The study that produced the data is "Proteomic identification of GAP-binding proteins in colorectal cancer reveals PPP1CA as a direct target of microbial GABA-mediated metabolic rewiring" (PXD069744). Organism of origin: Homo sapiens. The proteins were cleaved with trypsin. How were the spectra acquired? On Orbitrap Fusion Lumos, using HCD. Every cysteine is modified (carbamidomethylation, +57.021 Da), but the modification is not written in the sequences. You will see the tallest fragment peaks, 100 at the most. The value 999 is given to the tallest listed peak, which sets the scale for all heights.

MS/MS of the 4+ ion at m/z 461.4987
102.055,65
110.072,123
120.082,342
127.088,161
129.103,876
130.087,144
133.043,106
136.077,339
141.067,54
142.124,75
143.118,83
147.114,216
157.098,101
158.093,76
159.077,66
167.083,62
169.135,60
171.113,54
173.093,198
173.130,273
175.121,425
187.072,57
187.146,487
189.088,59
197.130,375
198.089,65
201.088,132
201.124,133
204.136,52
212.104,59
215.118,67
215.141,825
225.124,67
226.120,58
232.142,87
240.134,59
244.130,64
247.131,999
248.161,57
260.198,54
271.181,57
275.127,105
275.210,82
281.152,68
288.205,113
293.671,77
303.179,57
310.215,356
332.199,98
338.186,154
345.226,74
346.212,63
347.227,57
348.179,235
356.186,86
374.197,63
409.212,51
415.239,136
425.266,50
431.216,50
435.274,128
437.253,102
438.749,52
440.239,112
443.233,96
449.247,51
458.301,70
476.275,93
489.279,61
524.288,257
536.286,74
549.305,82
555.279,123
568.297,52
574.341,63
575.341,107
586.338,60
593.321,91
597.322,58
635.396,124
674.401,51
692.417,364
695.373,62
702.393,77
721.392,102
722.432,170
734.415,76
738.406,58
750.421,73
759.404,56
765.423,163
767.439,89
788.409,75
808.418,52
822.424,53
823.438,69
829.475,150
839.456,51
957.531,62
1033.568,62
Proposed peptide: HHVLQ(deam)TAHPSPLSVYR - 70%
Ion assignments: 247.13: a2, 175.12: y1, 136.08: immonium Y, 524.29: y4, 338.19: y2, 555.28: b10++, 110.07: immonium H, 275.13: b2, 437.25: y3, 356.19: b3-H2O, 158.09: y1-NH3, 734.42: y6, 788.41: b7, 374.20: b3